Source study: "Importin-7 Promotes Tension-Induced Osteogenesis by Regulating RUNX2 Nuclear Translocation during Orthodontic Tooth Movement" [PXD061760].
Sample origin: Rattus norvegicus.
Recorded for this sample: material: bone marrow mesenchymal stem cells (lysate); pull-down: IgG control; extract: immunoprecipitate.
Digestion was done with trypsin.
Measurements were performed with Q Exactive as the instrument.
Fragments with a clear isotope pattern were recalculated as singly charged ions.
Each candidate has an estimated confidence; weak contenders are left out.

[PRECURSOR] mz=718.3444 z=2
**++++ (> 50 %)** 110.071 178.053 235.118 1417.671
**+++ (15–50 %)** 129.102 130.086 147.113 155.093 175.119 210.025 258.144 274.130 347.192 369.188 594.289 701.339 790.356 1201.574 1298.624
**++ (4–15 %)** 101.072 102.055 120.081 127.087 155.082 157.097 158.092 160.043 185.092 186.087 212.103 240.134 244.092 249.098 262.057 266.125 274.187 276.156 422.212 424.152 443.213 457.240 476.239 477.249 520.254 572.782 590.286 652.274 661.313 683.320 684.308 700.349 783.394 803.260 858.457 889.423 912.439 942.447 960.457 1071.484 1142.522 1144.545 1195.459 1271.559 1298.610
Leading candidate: HPGPSAVEAGGEAEK (0.99)
Calculated mass: 1434.6739 Da
Error: +0.2 ppm
Intensity explained: 55%
Bonds covered: 11 of 14
Precursor neutral mass: 1434.674 Da
Peaks accounted for: {"y1": 147.113, "y2": 276.156, "y3": 347.192, "y4": 476.239, "y6": 590.286, "y7": 661.313, "y8": 790.356, "y9": 889.423, "y12": 1144.545, "y12++": 572.782, "y13": 1201.574, "y14": 1298.624, "b2": 235.118, "b11": 960.457, "y1-H2O": 129.102, "y1-NH3": 130.086, "y2-H2O": 258.144, "b3-H2O": 274.130, "b10-H2O++": 443.213, "b11-H2O": 942.447, "b12-H2O": 1071.484, "b13-H2O": 1142.522, "b14-H2O": 1271.559, "int PG-CO": 127.087, "int PG": 155.082, "int PS-CO": 157.097, "int PS": 185.092, "int AGG": 186.087, "int GGE": 244.092, "E immonium": 102.055, "H immonium": 110.071}